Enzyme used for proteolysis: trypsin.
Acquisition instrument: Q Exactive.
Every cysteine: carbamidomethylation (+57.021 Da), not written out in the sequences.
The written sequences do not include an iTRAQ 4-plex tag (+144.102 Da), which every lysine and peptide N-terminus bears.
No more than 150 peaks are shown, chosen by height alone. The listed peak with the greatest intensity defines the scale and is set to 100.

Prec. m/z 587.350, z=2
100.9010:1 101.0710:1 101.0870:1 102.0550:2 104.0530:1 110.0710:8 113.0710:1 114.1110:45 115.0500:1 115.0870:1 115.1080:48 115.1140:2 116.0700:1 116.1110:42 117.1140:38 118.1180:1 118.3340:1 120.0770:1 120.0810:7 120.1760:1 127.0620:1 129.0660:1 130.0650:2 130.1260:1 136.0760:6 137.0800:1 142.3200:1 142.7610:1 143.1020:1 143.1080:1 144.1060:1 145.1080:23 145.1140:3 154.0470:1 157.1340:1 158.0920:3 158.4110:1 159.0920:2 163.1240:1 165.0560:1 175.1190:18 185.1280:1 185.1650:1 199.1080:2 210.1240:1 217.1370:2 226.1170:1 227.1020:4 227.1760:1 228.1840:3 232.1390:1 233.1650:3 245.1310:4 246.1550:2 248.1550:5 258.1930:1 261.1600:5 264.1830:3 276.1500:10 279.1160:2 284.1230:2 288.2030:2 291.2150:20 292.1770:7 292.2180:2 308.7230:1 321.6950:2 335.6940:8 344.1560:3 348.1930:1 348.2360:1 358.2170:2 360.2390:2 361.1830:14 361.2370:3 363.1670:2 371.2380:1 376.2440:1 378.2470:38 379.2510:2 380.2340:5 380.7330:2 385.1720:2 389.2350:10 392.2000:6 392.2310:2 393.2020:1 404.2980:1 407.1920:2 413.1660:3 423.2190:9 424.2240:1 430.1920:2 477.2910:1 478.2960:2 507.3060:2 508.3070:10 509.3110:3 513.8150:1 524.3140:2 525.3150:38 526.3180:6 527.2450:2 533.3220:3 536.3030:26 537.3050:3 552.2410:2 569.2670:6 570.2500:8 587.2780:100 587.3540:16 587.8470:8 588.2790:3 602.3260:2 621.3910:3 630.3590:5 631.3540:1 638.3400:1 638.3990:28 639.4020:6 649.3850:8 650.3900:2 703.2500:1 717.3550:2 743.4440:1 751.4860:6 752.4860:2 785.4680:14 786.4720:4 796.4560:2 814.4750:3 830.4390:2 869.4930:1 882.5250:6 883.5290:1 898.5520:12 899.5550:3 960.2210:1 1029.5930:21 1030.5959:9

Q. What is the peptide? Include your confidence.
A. FMLLFSK (prob. 99%)

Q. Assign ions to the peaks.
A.
| m/z | ion |
|---|---|
| 104.0530 | Imm-M |
| 114.1110 | reporter ion |
| 115.1080 | reporter ion |
| 115.1140 | reporter ion |
| 116.1110 | reporter ion |
| 117.1140 | reporter ion |
| 118.1180 | reporter ion 13C |
| 120.0810 | Imm-F |
| 145.1080 | tag ion |
| 217.1370 | int. ML-28 |
| 227.1760 | int. LL |
| 233.1650 | int. LF-28 |
| 245.1310 | int. ML |
| 261.1600 | int. LF |
| 264.1830 | a1 |
| 291.2150 | y1 |
| 292.1770 | b1 |
| 292.2180 | y1 13C |
| 348.1930 | int. LFS |
| 358.2170 | int. MLL |
| 360.2390 | y2-18 |
| 376.2440 | y5^2+ |
| 378.2470 | y2 |
| 379.2510 | y2 13C |
| 423.2190 | b2 |
| 424.2240 | b2 13C |
| 507.3060 | y3-18 |
| 508.3070 | a3 |
| 509.3110 | a3 13C |
| 525.3150 | y3 |
| 526.3180 | y3 13C |
| 536.3030 | b3 |
| 537.3050 | b3 13C |
| 587.3540 | parent^2+ |
| 621.3910 | a4 |
| 638.3990 | y4 |
| 639.4020 | y4 13C |
| 649.3850 | b4 |
| 650.3900 | b4 13C |
| 751.4860 | y5 |
| 752.4860 | y5 13C |
| 796.4560 | b5 |
| 882.5250 | y6 |
| 883.5290 | y6 13C |